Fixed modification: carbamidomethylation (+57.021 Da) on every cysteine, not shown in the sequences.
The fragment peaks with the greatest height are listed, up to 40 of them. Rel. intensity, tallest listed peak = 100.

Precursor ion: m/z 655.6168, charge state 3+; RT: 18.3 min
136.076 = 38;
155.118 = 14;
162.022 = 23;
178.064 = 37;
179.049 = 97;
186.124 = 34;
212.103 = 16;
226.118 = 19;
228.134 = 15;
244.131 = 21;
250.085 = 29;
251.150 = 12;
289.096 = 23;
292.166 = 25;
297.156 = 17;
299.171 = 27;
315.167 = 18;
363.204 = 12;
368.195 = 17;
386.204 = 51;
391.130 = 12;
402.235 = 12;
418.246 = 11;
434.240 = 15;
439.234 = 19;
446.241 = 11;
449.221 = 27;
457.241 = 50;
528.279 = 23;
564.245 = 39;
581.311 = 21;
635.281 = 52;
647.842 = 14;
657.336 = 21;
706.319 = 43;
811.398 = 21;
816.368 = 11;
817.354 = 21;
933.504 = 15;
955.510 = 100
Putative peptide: YKAAFTECCQAADKAAC (confidence 0.99)
Chemical formula: C81H125N23O28S3
Theoretical neutral mass: 1963.8227 Da
Explained intensity: 54%
Precursor neutral mass: 1963.829 Da
Fragment annotation: immonium Y = 136.08, y1 = 179.05, DK internal = 244.13, y2 = 250.09, CQ internal = 289.10, b2 = 292.17, ADK internal = 315.17, b3 = 363.20, AADK internal = 386.20, TEC internal = 391.13, KAAF internal = 418.25, b4 = 434.24, y4 = 449.22, y5 = 564.25, b5 = 581.31, y6 = 635.28, y7 = 706.32, b7 = 811.40, y8-H2O = 816.37, y8-NH3 = 817.35

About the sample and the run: Species of origin: Homo sapiens. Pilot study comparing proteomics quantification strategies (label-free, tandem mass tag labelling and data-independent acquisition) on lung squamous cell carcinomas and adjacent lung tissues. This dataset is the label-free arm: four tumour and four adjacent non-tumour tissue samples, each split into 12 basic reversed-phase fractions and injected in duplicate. Conditions of this sample: material: lung tissue; clinical group: adjacent non-tumor lung; method: label-free LC-MS/MS, Q Exactive, basic reversed-phase fractionation; fraction: bRPLC fraction 07. Peptide fragmentation: HCD.